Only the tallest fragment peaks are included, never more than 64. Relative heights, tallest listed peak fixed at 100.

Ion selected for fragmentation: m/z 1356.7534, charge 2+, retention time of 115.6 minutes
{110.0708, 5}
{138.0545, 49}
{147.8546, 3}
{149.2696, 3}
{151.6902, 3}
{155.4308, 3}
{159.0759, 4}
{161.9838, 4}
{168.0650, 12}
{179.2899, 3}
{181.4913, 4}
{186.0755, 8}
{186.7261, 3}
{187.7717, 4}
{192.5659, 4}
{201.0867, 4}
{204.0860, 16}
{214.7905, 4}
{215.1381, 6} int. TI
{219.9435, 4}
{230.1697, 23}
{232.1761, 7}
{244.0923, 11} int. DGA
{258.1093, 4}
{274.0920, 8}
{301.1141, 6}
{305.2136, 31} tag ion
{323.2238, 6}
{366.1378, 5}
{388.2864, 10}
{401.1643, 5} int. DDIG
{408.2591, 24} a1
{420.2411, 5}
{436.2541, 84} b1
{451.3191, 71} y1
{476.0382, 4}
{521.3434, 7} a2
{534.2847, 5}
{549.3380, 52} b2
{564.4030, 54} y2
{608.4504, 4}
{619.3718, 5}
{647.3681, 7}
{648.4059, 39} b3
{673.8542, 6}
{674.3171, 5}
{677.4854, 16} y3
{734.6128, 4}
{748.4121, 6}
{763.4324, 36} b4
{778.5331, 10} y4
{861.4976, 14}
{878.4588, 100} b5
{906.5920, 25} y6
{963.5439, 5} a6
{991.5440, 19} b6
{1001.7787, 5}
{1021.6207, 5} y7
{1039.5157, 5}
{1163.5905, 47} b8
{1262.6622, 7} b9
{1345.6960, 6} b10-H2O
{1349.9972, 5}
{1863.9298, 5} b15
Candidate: [TMTpro]-MLVDDIGDVTITNDGATILK[TMTpro] (confidence 0.99)
Modifications: a TMTpro tag on the N-terminus and a TMTpro tag on K20; Calculated mass: 2711.4912 Da; Precursor error: +0.4 ppm; Explained intensity: 70%; Bond coverage: 15 of 19; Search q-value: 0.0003; Taxon: Mus musculus; Precursor neutral mass: 2711.492 Da

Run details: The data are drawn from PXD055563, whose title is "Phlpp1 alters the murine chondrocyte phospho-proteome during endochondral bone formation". Organism of origin: Mus musculus. Sample conditions: material: chondrocytes; extract: total protein (unenriched); fraction: 02. The peptides result from digestion with trypsin. Acquisition was done on Orbitrap Fusion Lumos.